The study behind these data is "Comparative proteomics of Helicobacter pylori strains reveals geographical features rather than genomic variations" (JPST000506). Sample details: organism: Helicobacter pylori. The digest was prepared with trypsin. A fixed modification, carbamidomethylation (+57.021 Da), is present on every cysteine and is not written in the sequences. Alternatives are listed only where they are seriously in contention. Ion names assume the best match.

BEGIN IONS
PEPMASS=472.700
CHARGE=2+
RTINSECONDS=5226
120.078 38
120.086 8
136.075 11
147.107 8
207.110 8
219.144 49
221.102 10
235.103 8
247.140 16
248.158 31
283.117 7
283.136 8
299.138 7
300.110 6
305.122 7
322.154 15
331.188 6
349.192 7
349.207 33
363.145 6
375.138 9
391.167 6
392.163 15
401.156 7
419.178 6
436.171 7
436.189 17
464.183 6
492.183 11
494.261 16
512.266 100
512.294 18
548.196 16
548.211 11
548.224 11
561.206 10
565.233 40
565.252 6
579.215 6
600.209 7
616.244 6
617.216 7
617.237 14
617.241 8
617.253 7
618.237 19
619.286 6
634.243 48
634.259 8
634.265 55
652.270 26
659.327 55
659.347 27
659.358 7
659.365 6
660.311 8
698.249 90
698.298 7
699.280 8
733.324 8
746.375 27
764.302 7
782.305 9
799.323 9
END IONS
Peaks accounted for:
m/z 322.154: y_2 +M[Oxidation]R
m/z 698.249: y_5 +SEC
m/z 247.140: b_2 +FV
m/z 305.122: y_2-NH3
m/z 634.259: y_5-CH4SO
m/z 464.183: precursor-NH3++
m/z 120.078: imm F
Proposed peptide: FVSECM[Oxidation]R (moderate, 75%)